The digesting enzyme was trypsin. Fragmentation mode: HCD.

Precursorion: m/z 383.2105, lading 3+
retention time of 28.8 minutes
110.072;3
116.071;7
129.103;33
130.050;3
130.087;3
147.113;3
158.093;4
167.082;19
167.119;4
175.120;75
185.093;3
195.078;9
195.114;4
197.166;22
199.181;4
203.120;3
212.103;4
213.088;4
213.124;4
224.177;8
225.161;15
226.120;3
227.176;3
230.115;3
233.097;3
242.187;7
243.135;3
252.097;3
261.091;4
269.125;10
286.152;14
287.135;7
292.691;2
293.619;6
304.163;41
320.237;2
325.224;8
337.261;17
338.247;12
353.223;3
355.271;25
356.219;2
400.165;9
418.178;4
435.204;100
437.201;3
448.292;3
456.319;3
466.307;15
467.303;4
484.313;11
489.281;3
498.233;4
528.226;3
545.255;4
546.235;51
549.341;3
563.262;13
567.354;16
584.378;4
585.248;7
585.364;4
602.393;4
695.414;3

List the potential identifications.
1. KLIETQMER | 99%

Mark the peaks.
{"y1-NH3": 158.093, "y1": 175.120, "LI-CO internal": 199.181, "TQ-H2O internal": 212.103, "b2-H2O": 224.177, "b2-NH3": 225.161, "LI internal": 227.176, "TQ internal": 230.115, "ME-CO internal": 233.097, "b2": 242.187, "IE internal": 243.135, "ME internal": 261.091, "y2-H2O": 286.152, "y2-NH3": 287.135, "y2": 304.163, "b3-H2O": 337.261, "b3-NH3": 338.247, "b3": 355.271, "LIE internal": 356.219, "y3-NH3": 418.178, "y3": 435.204, "a4": 456.319, "b4-H2O": 466.307, "b4": 484.313, "y4-H2O": 545.255, "y4-NH3": 546.235, "y4": 563.262, "b5-H2O": 567.354, "b5": 585.364, "b6-H2O": 695.414}

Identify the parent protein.
CCR4-NOT transcription complex subunit 3 (CNOT3, O75175), residues 82 to 90.